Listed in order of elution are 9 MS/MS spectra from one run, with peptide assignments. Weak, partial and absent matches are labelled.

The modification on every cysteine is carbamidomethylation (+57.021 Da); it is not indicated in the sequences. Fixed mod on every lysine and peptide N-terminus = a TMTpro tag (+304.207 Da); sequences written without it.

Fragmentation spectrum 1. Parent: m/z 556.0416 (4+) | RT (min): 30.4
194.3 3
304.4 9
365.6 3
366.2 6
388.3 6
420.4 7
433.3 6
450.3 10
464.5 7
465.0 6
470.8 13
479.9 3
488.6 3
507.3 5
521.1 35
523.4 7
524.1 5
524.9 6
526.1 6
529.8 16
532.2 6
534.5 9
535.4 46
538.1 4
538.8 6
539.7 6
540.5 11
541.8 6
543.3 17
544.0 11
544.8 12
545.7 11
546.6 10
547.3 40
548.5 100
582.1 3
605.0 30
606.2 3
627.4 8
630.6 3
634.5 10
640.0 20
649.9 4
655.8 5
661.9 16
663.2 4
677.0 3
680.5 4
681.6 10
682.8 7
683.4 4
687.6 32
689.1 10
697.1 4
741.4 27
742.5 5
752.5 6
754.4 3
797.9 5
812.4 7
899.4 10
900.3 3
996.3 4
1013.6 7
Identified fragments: y2 +ER = 304.4; y3 +E = 433.3; y5 +GH = 627.4; y6 +N = 741.4; y7 +A = 812.4; y8 +S = 899.4; y8^2 = 450.3; y9 +N = 1013.6; y9^2 = 507.3; b1 +D = 420.4; b4^2 +ENK = 548.5; b5^2 +L = 605.0; b6^2 +N = 661.9; y6 isotope = 742.5; y8 isotope = 900.3
Proposed peptides:
1. DENKLNSANGHEER, 99%
Order taken from the database: E2-K4, G10-H11, E13-R14

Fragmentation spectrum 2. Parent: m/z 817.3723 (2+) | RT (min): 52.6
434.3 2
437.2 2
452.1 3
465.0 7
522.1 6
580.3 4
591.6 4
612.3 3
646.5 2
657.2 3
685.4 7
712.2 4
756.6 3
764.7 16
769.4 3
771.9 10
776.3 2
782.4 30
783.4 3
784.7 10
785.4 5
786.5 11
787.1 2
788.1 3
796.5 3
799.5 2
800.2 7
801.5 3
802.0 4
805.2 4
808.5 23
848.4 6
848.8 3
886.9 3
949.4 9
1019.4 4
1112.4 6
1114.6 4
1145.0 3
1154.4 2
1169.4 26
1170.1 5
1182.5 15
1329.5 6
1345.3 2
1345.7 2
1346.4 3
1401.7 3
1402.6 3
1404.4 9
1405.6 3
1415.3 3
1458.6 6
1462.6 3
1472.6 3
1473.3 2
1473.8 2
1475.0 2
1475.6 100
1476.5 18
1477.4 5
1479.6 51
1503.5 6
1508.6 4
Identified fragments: y4 = 452.1; y7 +GNY = 786.5; y8 +Y = 949.4; y9 +Y = 1112.4; y10 +G = 1169.4; b3 +CGY = 685.4; b4 +Y = 848.4; b6 +GN = 1019.4; b7 +Y = 1182.5; b8 +Y = 1345.7; y4-H2O = 434.3; y6-NH3 = 712.2; a1 = 437.2; a3 = 657.2; p-H2O^2 = 808.5
Proposed peptides:
1. CGYYGNYYGGR, 99%
Order taken from the database: G5-N6, G9-R11

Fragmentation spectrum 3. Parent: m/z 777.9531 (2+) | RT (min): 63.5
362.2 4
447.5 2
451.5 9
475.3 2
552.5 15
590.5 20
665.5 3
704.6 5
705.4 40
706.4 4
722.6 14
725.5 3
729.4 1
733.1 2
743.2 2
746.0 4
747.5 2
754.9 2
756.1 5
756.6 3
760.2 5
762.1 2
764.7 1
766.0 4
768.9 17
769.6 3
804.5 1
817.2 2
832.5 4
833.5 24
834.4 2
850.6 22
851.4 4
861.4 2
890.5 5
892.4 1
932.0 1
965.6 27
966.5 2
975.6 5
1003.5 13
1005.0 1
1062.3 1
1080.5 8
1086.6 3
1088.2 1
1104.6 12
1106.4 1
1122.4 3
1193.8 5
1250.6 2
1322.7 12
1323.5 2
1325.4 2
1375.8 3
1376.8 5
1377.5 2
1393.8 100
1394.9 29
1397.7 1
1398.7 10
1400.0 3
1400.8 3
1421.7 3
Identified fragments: no ion series assigned
Proposed peptides: unknown

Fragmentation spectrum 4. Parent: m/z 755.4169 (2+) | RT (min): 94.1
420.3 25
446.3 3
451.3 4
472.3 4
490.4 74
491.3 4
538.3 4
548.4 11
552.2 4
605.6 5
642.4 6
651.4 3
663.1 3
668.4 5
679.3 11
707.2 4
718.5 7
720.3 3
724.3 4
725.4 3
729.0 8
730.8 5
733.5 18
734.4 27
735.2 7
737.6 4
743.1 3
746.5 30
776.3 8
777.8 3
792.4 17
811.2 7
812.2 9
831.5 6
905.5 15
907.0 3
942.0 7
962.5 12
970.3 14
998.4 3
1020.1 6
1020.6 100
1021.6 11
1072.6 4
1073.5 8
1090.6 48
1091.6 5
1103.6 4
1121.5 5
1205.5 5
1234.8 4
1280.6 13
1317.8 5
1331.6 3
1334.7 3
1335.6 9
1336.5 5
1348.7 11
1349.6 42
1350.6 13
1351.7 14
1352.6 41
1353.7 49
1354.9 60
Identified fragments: y4 = 490.4; y6 +LD = 718.5; y7 +L = 831.5; y8 +M = 962.5; y9 +Q = 1090.6; b1 +D = 420.3; b2 +Q = 548.4; b3 +M = 679.3; b4 +L = 792.4; b5 +L = 905.5; b6 +D = 1020.6; b7 +T = 1121.5; b8 +L = 1234.8; y4-H2O = 472.3; y9-H2O = 1072.6; y9-NH3 = 1073.5; b7-H2O = 1103.6; b9-H2O = 1317.8; a3 = 651.4; p-H2O^2 = 746.5; y4 isotope = 491.3; b6 isotope = 1021.6; y9 isotope = 1091.6
Proposed peptides:
1. DQMLLDTLTR, 99%
Order taken from the database: T9-R10

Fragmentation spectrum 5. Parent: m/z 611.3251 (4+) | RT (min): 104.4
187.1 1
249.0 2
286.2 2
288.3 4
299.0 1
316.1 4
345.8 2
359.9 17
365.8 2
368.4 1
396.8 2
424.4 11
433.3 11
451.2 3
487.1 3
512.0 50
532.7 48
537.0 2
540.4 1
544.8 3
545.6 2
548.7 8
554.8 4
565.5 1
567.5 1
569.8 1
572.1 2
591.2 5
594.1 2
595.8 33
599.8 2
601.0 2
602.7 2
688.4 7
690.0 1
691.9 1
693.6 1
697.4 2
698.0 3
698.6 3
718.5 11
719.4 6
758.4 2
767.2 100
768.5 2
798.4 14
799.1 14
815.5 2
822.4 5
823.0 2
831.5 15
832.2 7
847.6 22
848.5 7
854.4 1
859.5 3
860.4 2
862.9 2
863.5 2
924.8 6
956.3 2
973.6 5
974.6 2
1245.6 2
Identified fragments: no ion series assigned
Proposed peptides: unidentified

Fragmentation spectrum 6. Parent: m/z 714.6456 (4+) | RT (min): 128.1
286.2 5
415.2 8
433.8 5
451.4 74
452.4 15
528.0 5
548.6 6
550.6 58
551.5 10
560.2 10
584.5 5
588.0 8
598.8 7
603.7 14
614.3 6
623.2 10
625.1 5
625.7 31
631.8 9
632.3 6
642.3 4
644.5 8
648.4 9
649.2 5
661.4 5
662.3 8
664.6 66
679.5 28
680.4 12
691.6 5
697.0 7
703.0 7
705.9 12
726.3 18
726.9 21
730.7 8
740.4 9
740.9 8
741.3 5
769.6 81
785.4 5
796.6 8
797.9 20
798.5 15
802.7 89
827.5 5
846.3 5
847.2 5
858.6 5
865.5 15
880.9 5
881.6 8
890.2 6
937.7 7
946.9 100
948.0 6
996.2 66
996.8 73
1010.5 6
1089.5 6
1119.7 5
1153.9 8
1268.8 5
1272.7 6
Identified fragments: y1 +K = 451.4; y2 +V = 550.6; y3 +E = 679.5; y4 +W = 865.5; b11^2 = 740.4; b12^2 +D = 797.9; b14^2 +PS = 890.2; b15^2 +I = 946.9; b16^2 +V = 996.2; y1 isotope = 452.4; y2 isotope = 551.5; y3 isotope = 680.4
Proposed peptides:
1. IDGAVAPDHWLDPSIVWEVK, 99%
Order taken from the database: I1-L11, P13-S14

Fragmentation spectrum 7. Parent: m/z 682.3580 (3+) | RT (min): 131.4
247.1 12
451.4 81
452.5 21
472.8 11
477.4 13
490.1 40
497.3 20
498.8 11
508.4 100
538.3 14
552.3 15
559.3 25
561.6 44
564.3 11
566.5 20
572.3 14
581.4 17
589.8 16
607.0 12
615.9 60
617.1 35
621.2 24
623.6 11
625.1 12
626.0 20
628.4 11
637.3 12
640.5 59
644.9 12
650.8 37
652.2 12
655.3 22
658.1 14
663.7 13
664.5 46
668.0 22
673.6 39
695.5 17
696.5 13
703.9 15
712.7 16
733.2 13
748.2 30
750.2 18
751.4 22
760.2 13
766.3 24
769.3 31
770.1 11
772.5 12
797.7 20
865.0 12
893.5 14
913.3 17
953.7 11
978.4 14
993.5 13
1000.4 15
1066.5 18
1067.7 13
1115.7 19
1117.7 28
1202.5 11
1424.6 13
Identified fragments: no ion series assigned
Proposed peptides: no reliable match

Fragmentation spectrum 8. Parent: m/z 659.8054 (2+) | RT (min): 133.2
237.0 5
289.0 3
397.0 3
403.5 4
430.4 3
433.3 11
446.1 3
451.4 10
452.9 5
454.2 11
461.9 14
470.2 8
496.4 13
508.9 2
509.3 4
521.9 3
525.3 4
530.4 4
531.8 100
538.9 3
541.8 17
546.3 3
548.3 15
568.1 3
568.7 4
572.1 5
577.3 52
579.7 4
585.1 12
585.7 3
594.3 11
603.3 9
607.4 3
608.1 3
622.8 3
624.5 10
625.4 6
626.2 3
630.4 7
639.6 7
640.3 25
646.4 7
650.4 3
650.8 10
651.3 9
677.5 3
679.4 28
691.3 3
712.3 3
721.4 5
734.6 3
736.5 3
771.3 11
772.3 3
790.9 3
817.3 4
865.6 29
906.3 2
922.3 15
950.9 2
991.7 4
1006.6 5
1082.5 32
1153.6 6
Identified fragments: no ion series assigned
Proposed peptides: no reliable match

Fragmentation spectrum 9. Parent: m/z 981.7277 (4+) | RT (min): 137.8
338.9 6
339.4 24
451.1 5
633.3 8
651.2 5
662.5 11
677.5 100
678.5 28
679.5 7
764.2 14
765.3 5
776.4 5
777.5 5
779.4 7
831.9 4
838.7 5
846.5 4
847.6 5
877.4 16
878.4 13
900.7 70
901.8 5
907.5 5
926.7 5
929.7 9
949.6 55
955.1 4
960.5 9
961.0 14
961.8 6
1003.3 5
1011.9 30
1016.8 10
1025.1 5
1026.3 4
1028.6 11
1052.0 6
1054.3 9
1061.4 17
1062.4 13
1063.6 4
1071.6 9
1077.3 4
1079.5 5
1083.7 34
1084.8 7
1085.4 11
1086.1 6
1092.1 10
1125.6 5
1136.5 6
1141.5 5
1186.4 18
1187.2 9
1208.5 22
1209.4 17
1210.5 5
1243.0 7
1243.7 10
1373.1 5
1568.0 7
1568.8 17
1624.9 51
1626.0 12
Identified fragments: no ion series assigned
Proposed peptides: no confident match

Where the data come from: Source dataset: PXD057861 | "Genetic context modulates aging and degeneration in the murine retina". The sample was obtained from Mus musculus. Conditions of this sample: material: retina; mixed conditions: nine mouse strains at 4, 12 and 18 months, both sexes, plus pooled carrier channel. Digestion enzyme: trypsin. Mass spectrometer Orbitrap Eclipse, fragmentation CID. Fragment masses are of low resolution, good to about 0.5 m/z.